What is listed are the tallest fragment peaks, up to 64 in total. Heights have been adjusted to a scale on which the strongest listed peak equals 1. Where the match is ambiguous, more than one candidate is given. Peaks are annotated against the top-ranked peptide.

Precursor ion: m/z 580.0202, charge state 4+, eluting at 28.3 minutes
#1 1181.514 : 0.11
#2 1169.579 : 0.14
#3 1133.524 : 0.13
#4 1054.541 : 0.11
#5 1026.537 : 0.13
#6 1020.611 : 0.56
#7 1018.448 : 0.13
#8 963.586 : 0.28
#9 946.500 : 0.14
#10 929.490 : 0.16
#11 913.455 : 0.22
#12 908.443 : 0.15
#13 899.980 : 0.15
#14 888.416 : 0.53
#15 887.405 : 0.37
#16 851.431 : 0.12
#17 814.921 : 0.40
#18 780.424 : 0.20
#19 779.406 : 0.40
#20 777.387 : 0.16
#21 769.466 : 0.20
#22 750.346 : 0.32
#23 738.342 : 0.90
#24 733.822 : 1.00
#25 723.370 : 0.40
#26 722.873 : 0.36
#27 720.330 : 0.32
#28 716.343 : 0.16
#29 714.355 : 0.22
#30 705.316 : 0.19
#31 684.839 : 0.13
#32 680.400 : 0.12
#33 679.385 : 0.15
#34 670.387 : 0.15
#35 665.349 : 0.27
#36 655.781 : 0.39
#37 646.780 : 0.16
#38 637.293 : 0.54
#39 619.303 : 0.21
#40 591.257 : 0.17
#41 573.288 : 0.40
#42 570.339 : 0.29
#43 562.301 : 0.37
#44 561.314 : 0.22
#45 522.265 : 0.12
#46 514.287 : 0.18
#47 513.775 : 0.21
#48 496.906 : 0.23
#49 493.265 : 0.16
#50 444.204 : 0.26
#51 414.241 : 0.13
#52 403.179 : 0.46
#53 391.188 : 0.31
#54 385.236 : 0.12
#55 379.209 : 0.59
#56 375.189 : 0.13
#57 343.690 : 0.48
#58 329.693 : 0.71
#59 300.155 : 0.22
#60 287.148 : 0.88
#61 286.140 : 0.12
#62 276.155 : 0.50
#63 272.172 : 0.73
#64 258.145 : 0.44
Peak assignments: y3 = 391.19; y5 = 619.30; y6 = 750.35; y7 = 887.41; y7++ = 444.20; y8 = 1018.45; y9 = 1181.51; y9++ = 591.26; y10++ = 655.78; y11++ = 705.32; y12++ = 733.82; b4 = 522.27; b5 = 637.29; b6 = 738.34; b7 = 851.43; b8 = 908.44; y10-H2O++ = 646.78; b6-H2O = 720.33; GVE internal = 286.14
Call: RTYTDTIGVEYMHMLDSER - high
Mods: none
Elemental formula: C98H153N27O34S2
Monoisotopic mass: 2316.0515 Da
Error: +0.1 ppm
Share of listed intensity explained: 31%
Bond coverage: 12 of 18
Taxon: Myxococcus xanthus
Measured neutral mass: 2316.052 Da
Order taken from the database: R1-T4, L15-D16, S17-R19

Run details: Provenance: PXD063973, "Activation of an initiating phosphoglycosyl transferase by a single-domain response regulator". Species: Myxococcus xanthus DK 1622. Experimental condition: strain: DK1622 background; material: cells. Protease used: trypsin. Spectra from Orbitrap Exploris 480, fragmentation method HCD.